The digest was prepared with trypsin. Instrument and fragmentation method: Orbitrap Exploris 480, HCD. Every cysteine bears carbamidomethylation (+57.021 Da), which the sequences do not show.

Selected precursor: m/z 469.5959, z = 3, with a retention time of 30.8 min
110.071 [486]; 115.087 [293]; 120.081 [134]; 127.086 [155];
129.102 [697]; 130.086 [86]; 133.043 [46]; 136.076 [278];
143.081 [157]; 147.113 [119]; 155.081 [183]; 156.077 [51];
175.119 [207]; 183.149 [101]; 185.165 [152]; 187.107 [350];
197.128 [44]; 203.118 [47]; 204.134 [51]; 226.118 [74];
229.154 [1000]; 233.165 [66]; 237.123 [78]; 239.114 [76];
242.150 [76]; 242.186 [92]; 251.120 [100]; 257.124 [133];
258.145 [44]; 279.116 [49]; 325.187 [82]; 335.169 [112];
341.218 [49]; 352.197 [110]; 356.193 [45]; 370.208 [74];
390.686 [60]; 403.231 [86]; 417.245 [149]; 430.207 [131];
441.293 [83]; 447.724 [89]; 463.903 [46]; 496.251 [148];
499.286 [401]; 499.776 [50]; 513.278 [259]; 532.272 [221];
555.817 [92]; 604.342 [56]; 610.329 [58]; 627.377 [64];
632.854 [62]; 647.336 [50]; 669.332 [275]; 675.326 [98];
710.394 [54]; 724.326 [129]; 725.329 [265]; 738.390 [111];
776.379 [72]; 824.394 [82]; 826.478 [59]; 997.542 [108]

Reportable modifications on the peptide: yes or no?
None.

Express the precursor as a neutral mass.
1405.766 Da. Working: subtract the proton mass 1.00728 from the m/z, then multiply by 3.

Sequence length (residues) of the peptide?
15 residues in total.

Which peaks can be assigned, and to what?
| m/z | ion |
|---|---|
| 147.113 | y1+ +K |
| 204.134 | y2+ +G |
| 499.286 | y5+ +PPT |
| 627.377 | y6+ +K |
| 826.478 | y8+ +AQ |
| 997.542 | y10+ +GN |
| 555.817 | y11++ +I |
| 604.342 | y12++ +P |
| 403.231 | y12+++ |
| 632.854 | y13++ +G |
| 143.081 | b2+ +AA |
| 129.102 | y1-H2O+ |
| 130.086 | y1-NH3+ |
| 187.107 | y2-NH3+ |
| 115.087 | a2+ |
| 226.118 | internal AGP |
| 325.187 | internal GPIG |
| 356.193 | internal IGNA |

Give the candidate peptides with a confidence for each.
AAGPIGNAQKPPTGK - 99%